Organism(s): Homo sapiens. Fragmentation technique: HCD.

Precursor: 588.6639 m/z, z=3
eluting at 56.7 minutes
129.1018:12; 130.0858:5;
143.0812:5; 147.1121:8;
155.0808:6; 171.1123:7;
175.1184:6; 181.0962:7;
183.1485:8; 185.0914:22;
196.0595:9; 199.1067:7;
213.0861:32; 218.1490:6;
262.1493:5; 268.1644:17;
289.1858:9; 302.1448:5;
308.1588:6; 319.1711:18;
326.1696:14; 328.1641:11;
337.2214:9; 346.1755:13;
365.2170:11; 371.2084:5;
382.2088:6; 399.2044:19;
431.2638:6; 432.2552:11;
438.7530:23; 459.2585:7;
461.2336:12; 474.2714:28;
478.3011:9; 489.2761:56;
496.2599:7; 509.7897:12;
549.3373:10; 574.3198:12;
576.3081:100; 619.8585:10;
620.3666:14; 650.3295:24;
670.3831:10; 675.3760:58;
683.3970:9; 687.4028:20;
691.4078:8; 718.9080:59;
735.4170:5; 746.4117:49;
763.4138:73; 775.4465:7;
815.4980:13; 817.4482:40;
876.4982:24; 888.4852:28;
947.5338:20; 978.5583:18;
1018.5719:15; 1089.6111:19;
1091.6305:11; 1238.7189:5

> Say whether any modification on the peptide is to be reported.
No modification to report.

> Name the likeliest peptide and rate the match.
PGLMPPGLLAAAVSGLGSR
Confidence in the match: secure, 99%

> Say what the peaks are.
| m/z | ion |
|---|---|
| 143.0812 | int AA |
| 155.0808 | b2 |
| 171.1123 | int GL |
| 175.1184 | y1 |
| 262.1493 | y2 |
| 268.1644 | b3 |
| 302.1448 | y3-NH3 |
| 319.1711 | y3 |
| 365.2170 | int PPGL |
| 371.2084 | a4 |
| 399.2044 | b4 |
| 432.2552 | y4 |
| 478.3011 | int PPGLL |
| 489.2761 | y5 |
| 496.2599 | b5 |
| 549.3373 | int PPGLLA |
| 576.3081 | y6 |
| 650.3295 | b7 |
| 675.3760 | y7 |
| 683.3970 | y15^2+ |
| 735.4170 | a8 |
| 746.4117 | y8 |
| 763.4138 | b8 |
| 817.4482 | y9 |
| 876.4982 | b9 |
| 888.4852 | y10 |
| 947.5338 | b10 |
| 1018.5719 | b11 |
| 1089.6111 | b12 |

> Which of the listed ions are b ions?
b2, b3, b4, b5, b7, b8, b9, b10, b11 and b12.

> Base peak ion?
That's y6 at m/z 576.3081, in other words the last 6 residues (SGLGSR), charge 1+.

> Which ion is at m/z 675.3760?
m/z 675.3760 is assigned as y7, that is, the last 7 residues (VSGLGSR), charge 1+.